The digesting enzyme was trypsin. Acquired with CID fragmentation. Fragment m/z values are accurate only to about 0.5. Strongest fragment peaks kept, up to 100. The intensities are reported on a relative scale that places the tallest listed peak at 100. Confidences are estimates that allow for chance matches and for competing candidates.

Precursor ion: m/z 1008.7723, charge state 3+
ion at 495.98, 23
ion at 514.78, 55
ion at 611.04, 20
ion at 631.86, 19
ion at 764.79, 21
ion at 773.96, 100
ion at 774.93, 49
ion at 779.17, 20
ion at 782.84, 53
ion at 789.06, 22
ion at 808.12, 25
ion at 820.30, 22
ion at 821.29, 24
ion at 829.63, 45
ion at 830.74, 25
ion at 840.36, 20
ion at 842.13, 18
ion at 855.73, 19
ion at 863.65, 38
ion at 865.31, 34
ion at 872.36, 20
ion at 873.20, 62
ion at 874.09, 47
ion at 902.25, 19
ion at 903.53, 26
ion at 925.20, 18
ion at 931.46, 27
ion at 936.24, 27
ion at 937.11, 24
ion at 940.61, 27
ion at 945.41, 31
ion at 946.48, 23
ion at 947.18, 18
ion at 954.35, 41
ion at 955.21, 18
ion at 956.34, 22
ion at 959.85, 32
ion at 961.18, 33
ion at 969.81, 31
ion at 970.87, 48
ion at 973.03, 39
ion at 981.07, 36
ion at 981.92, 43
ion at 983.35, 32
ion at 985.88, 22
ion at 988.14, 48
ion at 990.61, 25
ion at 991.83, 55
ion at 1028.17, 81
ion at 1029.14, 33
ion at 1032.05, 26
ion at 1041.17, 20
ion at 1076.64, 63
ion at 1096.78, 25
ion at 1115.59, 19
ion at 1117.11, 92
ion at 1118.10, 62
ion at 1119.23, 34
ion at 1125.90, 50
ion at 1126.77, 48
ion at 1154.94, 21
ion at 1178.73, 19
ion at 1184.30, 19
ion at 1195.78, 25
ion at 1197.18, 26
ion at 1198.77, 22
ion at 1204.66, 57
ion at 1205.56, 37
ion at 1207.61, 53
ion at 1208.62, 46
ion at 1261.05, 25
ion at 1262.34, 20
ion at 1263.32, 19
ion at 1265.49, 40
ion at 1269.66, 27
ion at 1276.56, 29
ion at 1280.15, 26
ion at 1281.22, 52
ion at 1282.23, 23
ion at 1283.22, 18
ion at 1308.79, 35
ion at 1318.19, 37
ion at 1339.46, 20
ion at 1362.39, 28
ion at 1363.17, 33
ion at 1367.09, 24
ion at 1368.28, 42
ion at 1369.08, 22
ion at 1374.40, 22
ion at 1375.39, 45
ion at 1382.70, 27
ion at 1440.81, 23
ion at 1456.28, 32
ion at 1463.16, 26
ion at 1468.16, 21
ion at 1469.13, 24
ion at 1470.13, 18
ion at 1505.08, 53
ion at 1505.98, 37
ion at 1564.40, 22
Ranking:
1. M[Oxidation]NELLSEEGKDFFTSYDEVYDSFDK, probability 99%
PTMs: oxidation on M1
Formula: C134H190N28O50S
Calculated monoisotopic mass: 3023.2906 Da
Precursor error: +1.5 ppm
Intensity explained: 28%
Backbone bonds with an ion: 13 of 24
Observed mass: 3023.295 Da
Fragment assignments: 773.96 (y6), 1117.11 (y9), 1076.64 (b18++), 1118.10 (y9 isotope), 873.20 (y7), 1204.66 (y20++), 1207.61 (b20++), 1125.90 (b19++), 774.93 (y6 isotope), 829.63 (b14++), 954.35 (b16++), 1032.05 (y17++), 1280.15 (y10), 808.12 (y13++), 1261.05 (y21++), 1367.09 (y11), 495.98 (y4), 820.30 (b14-H2O++), 1468.16 (y12), 1262.34 (b11), 611.04 (y5), 1263.32 (b11 isotope)